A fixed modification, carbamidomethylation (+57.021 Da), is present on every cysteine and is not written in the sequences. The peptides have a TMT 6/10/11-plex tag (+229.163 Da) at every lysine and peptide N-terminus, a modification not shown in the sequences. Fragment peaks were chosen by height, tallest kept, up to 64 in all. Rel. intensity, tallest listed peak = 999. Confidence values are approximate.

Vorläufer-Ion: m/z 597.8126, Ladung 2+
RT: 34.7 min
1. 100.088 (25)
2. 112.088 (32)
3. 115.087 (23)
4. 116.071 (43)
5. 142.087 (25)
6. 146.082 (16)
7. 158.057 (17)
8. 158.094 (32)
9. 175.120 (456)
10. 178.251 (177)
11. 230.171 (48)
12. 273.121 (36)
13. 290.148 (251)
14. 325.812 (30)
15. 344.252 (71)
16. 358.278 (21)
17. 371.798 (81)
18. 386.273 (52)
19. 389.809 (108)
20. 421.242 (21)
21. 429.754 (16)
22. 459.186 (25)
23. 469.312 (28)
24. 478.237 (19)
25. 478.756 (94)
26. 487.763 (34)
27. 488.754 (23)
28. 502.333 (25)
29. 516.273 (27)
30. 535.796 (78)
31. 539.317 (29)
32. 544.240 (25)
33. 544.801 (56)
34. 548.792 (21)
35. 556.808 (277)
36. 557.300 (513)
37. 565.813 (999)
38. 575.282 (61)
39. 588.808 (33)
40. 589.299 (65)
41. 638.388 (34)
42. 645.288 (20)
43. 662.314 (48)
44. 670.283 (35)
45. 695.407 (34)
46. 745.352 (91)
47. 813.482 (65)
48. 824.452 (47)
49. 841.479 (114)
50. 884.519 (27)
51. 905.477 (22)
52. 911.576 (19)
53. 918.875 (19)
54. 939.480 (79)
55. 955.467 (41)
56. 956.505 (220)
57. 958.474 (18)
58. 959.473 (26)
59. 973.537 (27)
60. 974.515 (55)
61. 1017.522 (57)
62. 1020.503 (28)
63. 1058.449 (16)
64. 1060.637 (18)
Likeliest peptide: RM[+15.9949]SVGEDR
Certainty: very strong, 98%
Elemental formula: C44[13C]4H84N15[15N]O17S
Precursor error: +6.8 ppm
Share of listed intensity explained: 52%
From protein: Tyrosine--tRNA ligase (tyrS, B8G0N6)
Neutral mass: 1193.611 Da
Order taken from the database: V4-E6
Assigned peaks:
1. 100.088 (25) = n/a
2. 112.088 (32) = Imm-R-NH3
3. 115.087 (23) = n/a
4. 116.071 (43) = n/a
5. 142.087 (25) = n/a
6. 146.082 (16) = n/a
7. 158.057 (17) = n/a
8. 158.094 (32) = y1-NH3
9. 175.120 (456) = y1
10. 178.251 (177) = n/a
11. 230.171 (48) = tag ion
12. 273.121 (36) = y2-NH3
13. 290.148 (251) = y2
14. 325.812 (30) = n/a
15. 344.252 (71) = n/a
16. 358.278 (21) = a1
17. 371.798 (81) = n/a
18. 386.273 (52) = b1
19. 389.809 (108) = n/a
20. 421.242 (21) = n/a
21. 429.754 (16) = n/a
22. 459.186 (25) = y4-NH3
23. 469.312 (28) = b2-CH4SO
24. 478.237 (19) = n/a
25. 478.756 (94) = n/a
26. 487.763 (34) = n/a
27. 488.754 (23) = n/a
28. 502.333 (25) = n/a
29. 516.273 (27) = n/a
30. 535.796 (78) = n/a
31. 539.317 (29) = n/a
32. 544.240 (25) = n/a
33. 544.801 (56) = n/a
34. 548.792 (21) = n/a
35. 556.808 (277) = n/a
36. 557.300 (513) = n/a
37. 565.813 (999) = precursor-CH4SO++
38. 575.282 (61) = y5
39. 588.808 (33) = precursor-H2O++
40. 589.299 (65) = precursor-NH3++
41. 638.388 (34) = n/a
42. 645.288 (20) = y6-NH3
43. 662.314 (48) = y6
44. 670.283 (35) = n/a
45. 695.407 (34) = n/a
46. 745.352 (91) = y7-CH4SO
47. 813.482 (65) = n/a
48. 824.452 (47) = n/a
49. 841.479 (114) = b6-CH4SO
50. 884.519 (27) = n/a
51. 905.477 (22) = b6
52. 911.576 (19) = n/a
53. 918.875 (19) = n/a
54. 939.480 (79) = n/a
55. 955.467 (41) = n/a
56. 956.505 (220) = b7-CH4SO
57. 958.474 (18) = n/a
58. 959.473 (26) = n/a
59. 973.537 (27) = n/a
60. 974.515 (55) = n/a
61. 1017.522 (57) = n/a
62. 1020.503 (28) = b7
63. 1058.449 (16) = n/a
64. 1060.637 (18) = n/a

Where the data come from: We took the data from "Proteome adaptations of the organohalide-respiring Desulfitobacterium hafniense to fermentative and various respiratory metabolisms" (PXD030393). Source organism: Desulfitobacterium hafniense DCB-2. Sample conditions: strain: DCB-2; material: cells; extract: OFF-Gel peptide fraction; fraction: 07. Peptides were generated by digestion with trypsin. The measurements used Orbitrap Fusion Lumos as the mass spectrometer and HCD for fragmentation.